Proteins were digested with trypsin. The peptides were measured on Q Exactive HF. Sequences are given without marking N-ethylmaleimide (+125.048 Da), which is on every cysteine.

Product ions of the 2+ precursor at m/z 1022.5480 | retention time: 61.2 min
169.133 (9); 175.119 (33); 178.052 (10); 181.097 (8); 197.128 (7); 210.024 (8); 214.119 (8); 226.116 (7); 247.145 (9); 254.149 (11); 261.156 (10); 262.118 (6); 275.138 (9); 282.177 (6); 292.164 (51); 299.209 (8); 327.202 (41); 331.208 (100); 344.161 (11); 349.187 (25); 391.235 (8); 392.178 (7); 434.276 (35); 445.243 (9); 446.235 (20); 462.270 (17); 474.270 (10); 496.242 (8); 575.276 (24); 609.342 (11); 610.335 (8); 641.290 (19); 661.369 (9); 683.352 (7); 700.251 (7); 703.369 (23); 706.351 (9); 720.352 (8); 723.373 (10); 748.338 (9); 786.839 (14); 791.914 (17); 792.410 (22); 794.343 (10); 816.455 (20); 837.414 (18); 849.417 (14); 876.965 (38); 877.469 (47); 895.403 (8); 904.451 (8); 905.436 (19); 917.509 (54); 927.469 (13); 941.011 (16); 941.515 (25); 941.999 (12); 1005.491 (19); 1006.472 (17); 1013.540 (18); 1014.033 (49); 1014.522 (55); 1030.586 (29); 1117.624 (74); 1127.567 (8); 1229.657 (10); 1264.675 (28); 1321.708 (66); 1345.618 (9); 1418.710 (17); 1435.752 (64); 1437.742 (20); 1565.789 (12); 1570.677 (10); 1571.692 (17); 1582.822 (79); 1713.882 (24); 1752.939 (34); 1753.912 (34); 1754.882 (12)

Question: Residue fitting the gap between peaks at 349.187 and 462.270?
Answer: Gap of 113.083 observed, consistent with residue mass 113.084 for leucine or isoleucine (L/I).

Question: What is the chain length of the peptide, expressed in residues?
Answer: Number of residues: 18.

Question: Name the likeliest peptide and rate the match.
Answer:
  YKGIFNGFSITLKEDGVR: 0.99

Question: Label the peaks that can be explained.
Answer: 331.208 y3, 1582.822 y14, 1117.624 y10, 1321.708 y12, 1435.752 y13, 917.509 y8, 292.164 b2, 1014.033 precursor-NH3²⁺, 877.469 y16²⁺+i, 876.965 y16²⁺, 434.276 a4, 1752.939 y16, 175.119 y1, 1030.586 y9, 1264.675 y11, 941.515 y17²⁺+i, 349.187 b3, 575.276 y5, 1713.882 b15, 703.369 y6, 792.410 y14²⁺+i, 446.235 y4, 816.455 y7, 1013.540 precursor-H2O²⁺, 791.914 y14²⁺, 1418.710 y13-NH3, 462.270 b4, 941.011 y17²⁺, 927.469 b8, 1565.789 y14-NH3, 609.342 b5, 723.373 b6, 445.243 b4-NH3, 706.351 b6-NH3, 275.138 b2-NH3, 299.209 KGI internal, 262.118 FN internal